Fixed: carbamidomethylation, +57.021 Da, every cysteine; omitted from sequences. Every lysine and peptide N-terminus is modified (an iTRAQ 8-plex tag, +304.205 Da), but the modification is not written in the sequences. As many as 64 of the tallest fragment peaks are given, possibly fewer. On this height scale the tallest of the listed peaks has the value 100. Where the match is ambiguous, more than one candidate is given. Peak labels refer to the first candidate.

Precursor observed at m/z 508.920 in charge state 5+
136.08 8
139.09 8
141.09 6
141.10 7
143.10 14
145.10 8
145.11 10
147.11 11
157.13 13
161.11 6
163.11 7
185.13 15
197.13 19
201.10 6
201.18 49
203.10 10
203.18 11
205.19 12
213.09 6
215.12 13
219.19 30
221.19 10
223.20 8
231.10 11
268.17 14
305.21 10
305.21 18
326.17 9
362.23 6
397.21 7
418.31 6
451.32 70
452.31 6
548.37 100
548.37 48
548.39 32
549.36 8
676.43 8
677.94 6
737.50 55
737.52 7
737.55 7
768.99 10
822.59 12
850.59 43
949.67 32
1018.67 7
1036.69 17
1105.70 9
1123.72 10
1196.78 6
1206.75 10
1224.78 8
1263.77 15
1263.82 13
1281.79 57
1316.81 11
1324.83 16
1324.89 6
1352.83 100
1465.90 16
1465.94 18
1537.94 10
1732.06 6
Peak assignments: {"157.13": "internal AL-CO", "185.13": "internal AL", "231.10": "internal TE", "305.21": "cleaved tag", "451.32": "y1", "548.37": "y2", "737.52": "b1", "768.99": "b10^2", "822.59": "a2", "850.59": "b2", "949.67": "b3", "1018.67": "b4-H2O", "1036.69": "b4", "1105.70": "b5-H2O", "1123.72": "b5", "1196.78": "a6", "1206.75": "b6-H2O", "1224.78": "b6", "1263.77": "b7-H2O", "1281.79": "b7", "1316.81": "y10", "1324.83": "a8", "1352.83": "b8", "1465.94": "b9"}
Call: KIVSSTGALALTEIPK (0.99)
Intensity explained: 49%; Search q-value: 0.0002

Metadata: Species of origin: Arachis hypogaea. Experimental condition: run type: fraction series; material: shell; extract: high-pH reversed-phase peptide fraction; itraq channels: mixed treatment conditions. Proteins were subjected to digestion with trypsin. Acquired on TripleTOF 5600.